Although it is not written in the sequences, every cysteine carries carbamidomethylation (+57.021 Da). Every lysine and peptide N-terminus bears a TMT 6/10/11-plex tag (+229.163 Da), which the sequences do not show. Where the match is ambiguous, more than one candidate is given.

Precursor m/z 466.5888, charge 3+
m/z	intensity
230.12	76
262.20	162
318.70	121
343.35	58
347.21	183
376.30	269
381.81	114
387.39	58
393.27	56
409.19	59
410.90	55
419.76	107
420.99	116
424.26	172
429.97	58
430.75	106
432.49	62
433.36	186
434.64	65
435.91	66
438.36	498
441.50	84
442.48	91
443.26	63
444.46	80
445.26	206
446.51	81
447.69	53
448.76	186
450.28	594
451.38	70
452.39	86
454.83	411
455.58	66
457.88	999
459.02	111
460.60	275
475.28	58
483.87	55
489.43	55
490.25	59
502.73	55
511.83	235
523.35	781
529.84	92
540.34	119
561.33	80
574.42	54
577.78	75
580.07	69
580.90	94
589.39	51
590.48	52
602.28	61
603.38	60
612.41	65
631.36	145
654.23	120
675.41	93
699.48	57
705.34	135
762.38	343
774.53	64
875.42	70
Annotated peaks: y2 523.35 | b6^2 438.36 | y6^2 454.83 | b5 762.38 | precursor-H2O^3 460.60 | y1 376.30 | b7^2 511.83 | y4^2 347.21 | y2^2 262.20 | b4 705.34 | y3^2 318.70 | b5^2 381.81 | b6 875.42 | b2 490.25
Plausible peptides:
  MESQGIM[Oxidation]K: 99%
Molecular formula: C53[13C]8H106N12[15N]2O18S2
Intensity explained: 39%
Backbone bonds with an ion: 5 of 7
Protein: Centromere protein F (CENPF, P49454)
Location: 1570-1577
Residues the ladder does not order: M1-E2, S3-Q4

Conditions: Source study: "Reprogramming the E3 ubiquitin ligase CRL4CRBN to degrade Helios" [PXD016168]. The sample analysed here came from Homo sapiens. Recorded for this sample: run type: fraction series; strain: Jurkat; material: cells; health: T-cell acute lymphoblastic leukemia cell line; time: 4 hours; tmt channels: vehicle (DMSO) x3, ALV1 1 µM, ALV2 1 µM; fraction: 24. Proteins were proteolysed with trypsin. Run on Orbitrap Fusion Lumos, fragmented with CID. Fragments were measured at unit resolution, so match them within 0.5 m/z.